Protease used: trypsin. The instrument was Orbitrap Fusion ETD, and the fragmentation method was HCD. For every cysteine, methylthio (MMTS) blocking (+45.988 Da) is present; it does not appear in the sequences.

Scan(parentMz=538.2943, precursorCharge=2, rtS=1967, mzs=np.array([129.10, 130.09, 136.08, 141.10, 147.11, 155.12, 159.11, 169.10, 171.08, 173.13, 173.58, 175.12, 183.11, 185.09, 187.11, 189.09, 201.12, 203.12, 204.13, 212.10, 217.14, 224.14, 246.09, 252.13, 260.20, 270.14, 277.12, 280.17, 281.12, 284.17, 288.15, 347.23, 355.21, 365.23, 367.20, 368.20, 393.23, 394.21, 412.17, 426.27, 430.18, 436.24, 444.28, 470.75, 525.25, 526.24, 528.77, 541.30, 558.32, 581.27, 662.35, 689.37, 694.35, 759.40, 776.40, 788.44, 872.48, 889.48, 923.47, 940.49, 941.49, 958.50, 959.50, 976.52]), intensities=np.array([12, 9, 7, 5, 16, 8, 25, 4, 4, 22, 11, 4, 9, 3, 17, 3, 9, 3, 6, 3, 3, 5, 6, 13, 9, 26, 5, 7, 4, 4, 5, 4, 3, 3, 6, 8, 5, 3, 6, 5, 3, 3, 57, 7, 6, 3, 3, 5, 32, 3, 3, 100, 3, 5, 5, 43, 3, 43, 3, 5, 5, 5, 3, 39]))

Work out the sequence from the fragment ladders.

Precursor m/z 538.2943 at 2+ works out to 1074.574 Da neutral mass.

Beginning at water plus a proton (19.018), read the y ions from the C-terminus:
y1 147.11: +128.09 = K
y2 260.20: +113.09 = L/I
y3 347.23: +87.03 = S
y4 444.28: +97.05 = P
y5 558.32: +114.04 = N
y6 689.37: +131.05 = M
y7 788.44: +99.07 = V
y8 889.48: +101.04 = T
y9 976.52: +87.04 = S
Interval from the last y ion to the full peptide (MH+): 99.06 = V

Here is the b series, read from the N-terminus and starting from a proton (1.007):
b2 187.11: +186.10 = maybe S + V; order not shown
b3 288.15: +101.04 = T

The matched peptide reads VSTVMNPSIK and has a calculated mass of 1074.574 Da. Note that the steps do not separate L from I.

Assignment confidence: near certain, 99%
Fragment annotation:
689.37	y6
444.28	y4
788.44	y7
889.48	y8
976.52	y9
558.32	y5
270.14	b3-H2O
159.11	a2
173.13	TV-CO internal
187.11	b2
147.11	y1
129.10	y1-H2O
201.12	TV internal
130.09	y1-NH3
183.11	TV-H2O internal
260.20	y2
246.09	MN internal
426.27	y4-H2O
541.30	y5-NH3
958.50	y9-H2O
288.15	b3
347.23	y3
169.10	b2-H2O
171.08	ST-H2O internal
212.10	NP internal
185.09	PS internal
436.24	y8-H2O++
959.50	y9-NH3
189.09	ST internal